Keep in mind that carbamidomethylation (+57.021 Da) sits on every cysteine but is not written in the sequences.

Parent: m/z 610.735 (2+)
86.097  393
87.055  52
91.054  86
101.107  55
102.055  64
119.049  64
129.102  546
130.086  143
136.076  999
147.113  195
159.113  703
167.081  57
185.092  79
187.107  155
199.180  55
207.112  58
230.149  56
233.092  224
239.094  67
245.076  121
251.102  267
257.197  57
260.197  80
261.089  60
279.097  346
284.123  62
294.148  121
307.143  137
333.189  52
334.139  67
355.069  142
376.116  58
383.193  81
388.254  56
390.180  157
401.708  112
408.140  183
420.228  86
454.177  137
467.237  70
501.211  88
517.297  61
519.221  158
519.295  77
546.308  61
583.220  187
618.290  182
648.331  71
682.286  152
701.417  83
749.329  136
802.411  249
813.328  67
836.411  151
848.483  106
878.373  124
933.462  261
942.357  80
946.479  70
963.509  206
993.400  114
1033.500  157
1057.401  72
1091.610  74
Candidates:
* YDEMVECM(ox)K: 99%
Intensity explained: 48%
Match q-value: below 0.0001
From protein: 14-3-3 protein epsilon (MEDL_53474, A0A8S3UF93)
Organism: Mytilus edulis
Neutral mass: 1219.455 Da
Stretches of unproven order: none
Fragment ions: 136.08 immonium Y, 129.10 y1-H2O, 279.10 b2, 251.10 a2, 147.11 y1, 583.22 y4, 408.14 b3, 618.29 y5-CH4SO, 519.22 y4-CH4SO, 390.18 y3-CH4SO, 682.29 y5, 130.09 y1-NH3, 454.18 y3, 749.33 y6-CH4SO, 878.37 y7-CH4SO, 294.15 y2, 993.40 y8-CH4SO, 1057.40 y8, 813.33 y6, 102.06 immonium E, 261.09 b2-H2O, 376.12 internal DEM, 230.15 y2-CH4SO, 101.11 immonium K
Likely interfering peptide: SVSGSPGEVICK, charge 2, m/z 610.30; its peaks: 187.11 b2, 307.14 y2, 420.23 y3, 519.30 y4, 802.41 y7, 1033.50 y10

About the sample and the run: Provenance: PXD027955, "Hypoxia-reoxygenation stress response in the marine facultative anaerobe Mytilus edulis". The origin of the sample is Mytilus edulis. Experimental condition: material: digestive gland mitochondria; extract: phosphoprotein enrichment; treatment: hypoxia-reoxygenation (10 min anoxia, 15 min reoxygenation). Digestion: trypsin. Spectra were acquired on Q Exactive.